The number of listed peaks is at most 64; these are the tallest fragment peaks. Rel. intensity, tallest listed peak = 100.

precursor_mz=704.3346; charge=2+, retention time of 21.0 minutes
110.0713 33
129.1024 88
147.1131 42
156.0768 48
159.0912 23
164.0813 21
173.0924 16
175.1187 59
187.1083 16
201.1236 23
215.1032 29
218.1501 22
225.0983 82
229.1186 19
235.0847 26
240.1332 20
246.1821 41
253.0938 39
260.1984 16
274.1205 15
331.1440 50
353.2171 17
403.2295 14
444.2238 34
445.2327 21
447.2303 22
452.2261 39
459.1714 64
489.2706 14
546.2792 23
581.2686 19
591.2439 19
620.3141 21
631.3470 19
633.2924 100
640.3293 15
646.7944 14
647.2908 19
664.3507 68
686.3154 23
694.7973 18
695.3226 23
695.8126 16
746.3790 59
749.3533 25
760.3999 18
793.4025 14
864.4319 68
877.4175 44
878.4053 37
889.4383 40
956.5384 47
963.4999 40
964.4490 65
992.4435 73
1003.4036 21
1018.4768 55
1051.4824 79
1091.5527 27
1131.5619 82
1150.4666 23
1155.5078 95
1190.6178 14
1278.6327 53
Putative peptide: LDQSSMLGEQGSR - 99%
PTMs: none | Molecular formula: C55H94N18O23S | Precursor mass error: +6.1 ppm | Share of listed intensity explained: 23% | Bond coverage: 8 of 12 | Protein's organism: Bos taurus
Peak identities: y6 = 633.2924, y10 = 1051.4824, y9 = 964.4490, y1 = 175.1187, y7 = 746.3790, y8 = 877.4175, a2 = 201.1236, precursor-H2O++ = 695.3226, y4 = 447.2303, b2 = 229.1186, y11-H2O++ = 581.2686, precursor-NH3++ = 695.8126
Likely interfering peptide: KFLEEEQSLQR/2 at m/z 703.87, with y5 = 631.3470, y7 = 889.4383, y8 = 1018.4768, y9 = 1131.5619, y10 = 1278.6327

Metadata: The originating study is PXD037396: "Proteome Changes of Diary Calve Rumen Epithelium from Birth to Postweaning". Sample organism: Bos taurus. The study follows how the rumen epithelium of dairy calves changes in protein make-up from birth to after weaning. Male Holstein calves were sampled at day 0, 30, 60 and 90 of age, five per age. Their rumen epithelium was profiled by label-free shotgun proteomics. Sample details: strain: Holstein; material: rumen epithelium. Proteins were subjected to digestion with trypsin. Instrument = Q Exactive HF; fragmentation = HCD.